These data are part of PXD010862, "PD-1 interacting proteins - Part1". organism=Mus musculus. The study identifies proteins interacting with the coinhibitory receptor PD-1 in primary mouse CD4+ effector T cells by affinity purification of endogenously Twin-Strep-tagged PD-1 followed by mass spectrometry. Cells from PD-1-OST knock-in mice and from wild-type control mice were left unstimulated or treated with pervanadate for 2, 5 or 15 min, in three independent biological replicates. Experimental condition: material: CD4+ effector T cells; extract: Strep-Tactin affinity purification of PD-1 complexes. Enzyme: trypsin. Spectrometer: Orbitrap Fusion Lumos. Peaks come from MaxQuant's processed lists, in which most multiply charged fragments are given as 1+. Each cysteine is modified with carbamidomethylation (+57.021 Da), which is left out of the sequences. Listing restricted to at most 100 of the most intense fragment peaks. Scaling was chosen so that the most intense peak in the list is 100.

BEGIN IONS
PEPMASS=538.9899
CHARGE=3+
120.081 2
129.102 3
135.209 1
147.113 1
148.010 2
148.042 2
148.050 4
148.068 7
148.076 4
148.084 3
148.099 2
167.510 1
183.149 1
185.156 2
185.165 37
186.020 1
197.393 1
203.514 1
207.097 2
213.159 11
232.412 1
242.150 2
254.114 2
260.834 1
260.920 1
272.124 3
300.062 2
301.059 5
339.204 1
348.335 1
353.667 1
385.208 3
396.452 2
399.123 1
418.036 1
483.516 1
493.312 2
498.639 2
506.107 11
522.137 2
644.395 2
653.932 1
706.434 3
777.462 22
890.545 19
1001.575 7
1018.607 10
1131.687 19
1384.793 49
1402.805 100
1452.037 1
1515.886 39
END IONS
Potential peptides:
1. VIS(+27.99)GVLQLGNIAFKK | fairly high, 90%
Modified residues: formylation on S3; Molecular formula: C75H127N19O20; Share of listed intensity explained: 81%; Bond coverage: 10 of 14; From protein: Myosin-9 (Myh9, Q8VDD5); Protein positions: 342-356; Neutral mass: 1613.948 Da; Order taken from the database: G9-I11, A12-K14
Fragment matches: {"147.11": "y1 +K", "493.31": "y4 +AFK", "777.46": "y7 +GNI", "890.55": "y8 +L", "1018.61": "y9 +Q", "1131.69": "y10 +L", "644.40": "y12(2+) +GV", "1402.81": "y13 +S(+27.99)", "1515.89": "y14 +I", "213.16": "b2 +VI", "385.21": "b4 +S(+27.99)G", "129.10": "y1-H2O", "1001.58": "y9-NH3", "1384.79": "y13-H2O", "185.17": "a2", "242.15": "internal LQ", "254.11": "internal S(+27.99)GV-H2O", "272.12": "internal S(+27.99)GV", "120.08": "Imm-F"}